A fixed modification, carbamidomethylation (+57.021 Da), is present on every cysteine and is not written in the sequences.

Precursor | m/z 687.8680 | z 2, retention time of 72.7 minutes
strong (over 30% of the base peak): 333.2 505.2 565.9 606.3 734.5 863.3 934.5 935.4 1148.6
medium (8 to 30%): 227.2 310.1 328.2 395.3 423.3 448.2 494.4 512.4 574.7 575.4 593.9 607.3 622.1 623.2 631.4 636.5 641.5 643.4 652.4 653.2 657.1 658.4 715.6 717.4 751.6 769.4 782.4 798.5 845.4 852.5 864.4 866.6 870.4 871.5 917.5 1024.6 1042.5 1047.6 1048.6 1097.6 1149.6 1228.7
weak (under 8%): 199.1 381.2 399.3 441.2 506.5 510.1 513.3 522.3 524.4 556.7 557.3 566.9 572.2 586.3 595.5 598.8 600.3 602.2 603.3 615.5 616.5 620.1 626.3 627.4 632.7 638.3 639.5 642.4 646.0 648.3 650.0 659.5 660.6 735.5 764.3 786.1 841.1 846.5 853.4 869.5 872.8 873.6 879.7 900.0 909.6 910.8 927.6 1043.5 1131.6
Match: LLTLAEQTGDWK
Conf.: very high, 99%
Theoretical neutral mass: 1373.7191 Da; Error: +1.7 ppm; Explained intensity: 62%; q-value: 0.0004; Neutral mass: 1373.721 Da; Peptide ends: one end was not made by the enzyme; Order not fixed by the main ion series: none
Annotated peaks:
934.5 y8+
863.3 y7+
565.9 y10-H2O++
1148.6 y10+
935.4 y8+ isotope
606.3 y5+
734.5 y6+
333.2 y2+
505.2 y4+
1047.6 y9+
574.7 y10++
864.4 y7+ isotope
310.1 b3-H2O+
1149.6 y10+ isotope
328.2 b3+
494.4 b5-H2O+
423.3 b4-H2O+
870.4 b8+
631.4 y11++
448.2 y3+
607.3 y5+ isotope
1042.5 b10+
1024.6 b10-H2O+
1048.6 y9+ isotope
512.4 b5+
769.4 b7+
852.5 b8-H2O+
871.5 b8+ isotope
227.2 b2+
1228.7 b11+
641.5 b6+
735.5 y6+ isotope
1131.6 y10-NH3+
1043.5 b10+ isotope
441.2 b4+
927.6 b9+
199.1 a2+

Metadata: The proteins were cleaved with trypsin. Instrument: LTQ Orbitrap Velos (fragmentation by CID). Fragments were measured at unit resolution, so match them within 0.5 m/z.